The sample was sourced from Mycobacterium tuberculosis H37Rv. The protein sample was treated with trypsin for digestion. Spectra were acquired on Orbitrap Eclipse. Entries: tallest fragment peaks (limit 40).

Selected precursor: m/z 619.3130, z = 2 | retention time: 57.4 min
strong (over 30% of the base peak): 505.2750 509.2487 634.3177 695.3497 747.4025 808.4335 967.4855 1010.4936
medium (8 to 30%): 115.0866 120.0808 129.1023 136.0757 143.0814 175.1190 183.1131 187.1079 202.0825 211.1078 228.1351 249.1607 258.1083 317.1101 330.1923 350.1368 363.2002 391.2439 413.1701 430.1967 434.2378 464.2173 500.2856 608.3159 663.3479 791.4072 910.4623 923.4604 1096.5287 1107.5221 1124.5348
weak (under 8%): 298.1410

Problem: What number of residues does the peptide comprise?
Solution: Residue count: 11.

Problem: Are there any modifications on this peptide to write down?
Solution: No.

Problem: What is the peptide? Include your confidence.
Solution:
* INSDISVGNYR (0.99)

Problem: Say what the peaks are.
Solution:
- y6, 695.35
- y9, 1010.49
- y4, 509.25
- y7, 808.43
- y8, 923.46
- y10, 1124.53
- imm. Y, 136.08
- y5, 608.32
- b2, 228.14
- y1, 175.12
- b4-NH3, 413.17
- b4, 430.20
- y7-NH3, 791.41
- SV internal, 187.11
- NS internal, 202.08
- b2-NH3, 211.11
- NSD internal, 317.11
- b3-NH3, 298.14
Apparently also in the isolation window: AAEGYLEAATSR, 2+, precursor 619.81. Ions: b2 143.08, y3 363.20, y4 434.24, y5 505.28, y6 634.32, y7 747.40, y8 910.46, y9 967.49, y10 1096.53